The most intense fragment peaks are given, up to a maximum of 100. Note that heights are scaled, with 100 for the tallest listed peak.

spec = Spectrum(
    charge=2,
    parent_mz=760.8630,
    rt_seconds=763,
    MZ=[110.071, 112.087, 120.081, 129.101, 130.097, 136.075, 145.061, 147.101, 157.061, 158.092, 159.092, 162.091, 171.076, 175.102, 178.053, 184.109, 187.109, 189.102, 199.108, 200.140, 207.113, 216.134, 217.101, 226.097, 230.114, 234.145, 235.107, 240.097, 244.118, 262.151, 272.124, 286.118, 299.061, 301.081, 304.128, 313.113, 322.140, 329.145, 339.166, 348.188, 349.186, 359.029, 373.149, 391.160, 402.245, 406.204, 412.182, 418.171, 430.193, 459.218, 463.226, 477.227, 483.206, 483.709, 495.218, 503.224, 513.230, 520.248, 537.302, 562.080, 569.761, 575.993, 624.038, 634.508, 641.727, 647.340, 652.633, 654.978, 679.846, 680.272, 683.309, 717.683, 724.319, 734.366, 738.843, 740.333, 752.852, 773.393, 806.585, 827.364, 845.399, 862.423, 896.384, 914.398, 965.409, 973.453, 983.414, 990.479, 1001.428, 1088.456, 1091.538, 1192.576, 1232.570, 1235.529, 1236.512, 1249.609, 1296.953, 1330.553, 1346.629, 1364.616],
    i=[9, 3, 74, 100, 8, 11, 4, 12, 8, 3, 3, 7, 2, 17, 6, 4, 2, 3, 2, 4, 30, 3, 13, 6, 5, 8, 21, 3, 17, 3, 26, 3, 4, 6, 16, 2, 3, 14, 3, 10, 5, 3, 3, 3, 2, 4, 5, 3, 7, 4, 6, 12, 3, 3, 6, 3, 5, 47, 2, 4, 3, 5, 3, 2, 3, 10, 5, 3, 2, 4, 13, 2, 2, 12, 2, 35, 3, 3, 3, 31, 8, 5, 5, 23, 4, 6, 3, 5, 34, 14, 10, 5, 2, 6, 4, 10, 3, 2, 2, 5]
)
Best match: (cam)-VDGTTQQSGIENSK
Assignment confidence: 80%
Not ruled out: none
Fragment annotation: 129.101 [a1], 216.134 [y2-H2O], 234.145 [y2], 272.124 [b2], 329.145 [b3], 348.188 [y3], 412.182 [b4-H2O], 430.193 [b4], 459.218 [y4-H2O], 477.227 [y4], 513.230 [b5-H2O], 647.340 [y6], 734.366 [y7], 845.399 [y8-NH3], 862.423 [y8], 914.398 [b9-NH3], 973.453 [y9-NH3], 990.479 [y9], 1091.538 [y10], 1192.576 [y11], 1232.570 [y12-NH3], 1249.609 [y12], 1346.629 [y13-H2O], 1364.616 [y13]

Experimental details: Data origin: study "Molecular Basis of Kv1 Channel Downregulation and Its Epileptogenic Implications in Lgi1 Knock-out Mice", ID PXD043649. Sample source (organism): Mus musculus. Conditions of this sample: extract: anti-Kv1.2 immunoprecipitate (CHAPS-solubilised). The protein sample was treated with trypsin for digestion. The spectra were recorded on Q Exactive.